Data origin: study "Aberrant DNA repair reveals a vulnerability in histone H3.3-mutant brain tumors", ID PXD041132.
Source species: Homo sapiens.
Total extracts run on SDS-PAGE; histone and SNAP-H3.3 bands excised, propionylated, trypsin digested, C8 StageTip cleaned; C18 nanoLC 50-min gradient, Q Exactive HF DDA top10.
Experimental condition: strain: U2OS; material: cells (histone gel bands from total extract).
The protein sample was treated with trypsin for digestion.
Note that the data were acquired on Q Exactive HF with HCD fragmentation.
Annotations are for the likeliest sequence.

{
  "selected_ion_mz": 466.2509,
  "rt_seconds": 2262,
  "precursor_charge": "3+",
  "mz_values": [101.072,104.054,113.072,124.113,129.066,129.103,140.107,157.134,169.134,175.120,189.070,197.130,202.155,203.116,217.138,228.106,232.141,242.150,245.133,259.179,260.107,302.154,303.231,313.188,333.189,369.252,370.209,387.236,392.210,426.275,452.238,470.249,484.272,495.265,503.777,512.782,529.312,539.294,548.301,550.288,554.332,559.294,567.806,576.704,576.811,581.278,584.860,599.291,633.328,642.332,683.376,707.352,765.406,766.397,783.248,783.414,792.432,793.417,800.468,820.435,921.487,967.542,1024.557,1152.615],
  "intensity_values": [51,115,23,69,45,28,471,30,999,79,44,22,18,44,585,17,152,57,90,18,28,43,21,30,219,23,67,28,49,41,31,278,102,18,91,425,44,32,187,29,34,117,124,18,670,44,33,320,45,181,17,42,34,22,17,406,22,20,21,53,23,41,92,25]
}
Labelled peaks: y10^2 (576.81), a2 (217.14), y8^2 (512.78), y6 (783.41), y5 (599.29), y4 (470.25), y3 (333.19), y9^2 (548.30), y11^2 (642.33), y2 (232.14), y10-H2O^2 (567.81), immonium M (104.05), y7^2 (484.27), y8 (1024.56), y8-H2O^2 (503.78), b2 (245.13), y1 (175.12), int(GAGK(+56.03)) (370.21), int(GK(+56.03)) (242.15), int(GA-CO) (101.07), y6^2 (392.21), int(GA) (129.07), y11-H2O^2 (633.33), y5-H2O (581.28), int(MG) (189.07), b3 (302.15), y7 (967.54), int(GK(+56.03)K(+56.03)) (426.28), y6-H2O (765.41), y9-H2O^2 (539.29), y4-H2O (452.24), int(AGK(+56.03)) (313.19), int(MGA) (260.11), y10 (1152.62), int(K(+56.03)K(+56.03)) (369.25)
Plausible peptides:
  LMGAGK(+56.03)K(+56.03)EHTGR: 90%
PTMs: propionylation on K6 and propionylation on K7
Formula: C59H101N19O18S
Bonds covered: 11 of 11
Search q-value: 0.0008
Source protein: Small acidic protein (SMAP, O00193)
Taxon: Homo sapiens
Measured neutral mass: 1395.731 Da